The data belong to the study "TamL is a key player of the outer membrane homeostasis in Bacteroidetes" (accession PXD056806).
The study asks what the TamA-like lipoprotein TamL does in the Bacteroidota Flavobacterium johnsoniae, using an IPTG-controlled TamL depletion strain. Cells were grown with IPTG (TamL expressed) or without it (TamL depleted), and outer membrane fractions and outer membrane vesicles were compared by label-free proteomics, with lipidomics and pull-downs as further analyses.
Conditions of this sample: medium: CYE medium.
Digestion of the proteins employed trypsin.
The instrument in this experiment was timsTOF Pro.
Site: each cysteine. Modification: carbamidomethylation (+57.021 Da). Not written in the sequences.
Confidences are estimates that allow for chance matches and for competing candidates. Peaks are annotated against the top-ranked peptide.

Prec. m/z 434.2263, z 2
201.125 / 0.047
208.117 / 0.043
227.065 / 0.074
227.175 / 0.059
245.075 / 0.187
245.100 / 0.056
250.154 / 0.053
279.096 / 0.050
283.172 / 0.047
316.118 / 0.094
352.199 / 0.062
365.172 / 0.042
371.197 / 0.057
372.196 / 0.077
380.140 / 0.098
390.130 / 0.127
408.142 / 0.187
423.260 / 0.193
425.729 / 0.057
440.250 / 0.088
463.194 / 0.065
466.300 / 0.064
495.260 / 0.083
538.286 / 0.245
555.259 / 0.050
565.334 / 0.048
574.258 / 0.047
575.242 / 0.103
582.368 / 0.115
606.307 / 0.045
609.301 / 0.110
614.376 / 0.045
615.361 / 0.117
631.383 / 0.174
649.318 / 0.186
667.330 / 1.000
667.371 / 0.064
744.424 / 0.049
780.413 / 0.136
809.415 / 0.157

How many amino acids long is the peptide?
It has 7 residues.

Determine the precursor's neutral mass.
866.438 Da, found by subtracting 1.00728 from the m/z and multiplying the difference by 2.

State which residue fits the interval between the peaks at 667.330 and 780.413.
gap=113.083; residue=leucine or isoleucine (L/I); residue mass=113.084

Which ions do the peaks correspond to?
y3 +YIK = 423.260 | y4 +D = 538.286 | y5 +E = 667.330 | y6 +L = 780.413 | b2 +SL = 201.125 | y5-H2O = 649.318 | EDY-H2O internal = 390.130 | EDY internal = 408.142

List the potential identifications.
SLEDYIK (0.98)

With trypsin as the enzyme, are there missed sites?
Zero missed sites.